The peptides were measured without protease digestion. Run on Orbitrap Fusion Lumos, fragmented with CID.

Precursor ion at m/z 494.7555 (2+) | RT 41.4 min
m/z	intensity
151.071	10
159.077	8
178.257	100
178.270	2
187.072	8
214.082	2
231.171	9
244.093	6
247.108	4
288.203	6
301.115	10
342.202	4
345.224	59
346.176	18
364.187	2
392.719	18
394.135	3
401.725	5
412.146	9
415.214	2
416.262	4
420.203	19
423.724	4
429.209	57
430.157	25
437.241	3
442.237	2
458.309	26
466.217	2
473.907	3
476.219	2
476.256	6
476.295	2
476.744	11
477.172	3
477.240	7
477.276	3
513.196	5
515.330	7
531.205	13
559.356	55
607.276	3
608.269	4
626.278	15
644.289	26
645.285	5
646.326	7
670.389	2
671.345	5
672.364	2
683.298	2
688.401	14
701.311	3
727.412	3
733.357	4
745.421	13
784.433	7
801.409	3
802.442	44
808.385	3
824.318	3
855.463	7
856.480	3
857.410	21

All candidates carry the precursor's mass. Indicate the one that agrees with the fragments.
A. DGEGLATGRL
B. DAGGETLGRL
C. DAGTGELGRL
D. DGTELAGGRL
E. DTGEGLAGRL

Best fit: B
Matched b and y ions stand at 7 for A, 18 for B, 14 for C, 7 for D and 8 for E.

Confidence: 99%
Peak annotations: {"288.20": "y2 +RL", "345.22": "y3 +G", "458.31": "y4 +L", "559.36": "y5 +T", "688.40": "y6 +E", "745.42": "y7 +G", "802.44": "y8 +G", "401.73": "y8(2+)", "437.24": "y9(2+) +A", "187.07": "b2 +DA", "244.09": "b3 +G", "301.12": "b4 +G", "430.16": "b5 +E", "531.21": "b6 +T", "644.29": "b7 +L", "701.31": "b8 +G", "857.41": "b9 +R", "429.21": "b9(2+)", "670.39": "y6-18", "727.41": "y7-18", "784.43": "y8-18", "392.72": "y8-18(2+)", "855.46": "y9-18", "412.15": "b5-18", "513.20": "b6-18", "626.28": "b7-18", "683.30": "b8-18", "420.20": "b9-18(2+)", "159.08": "a2"}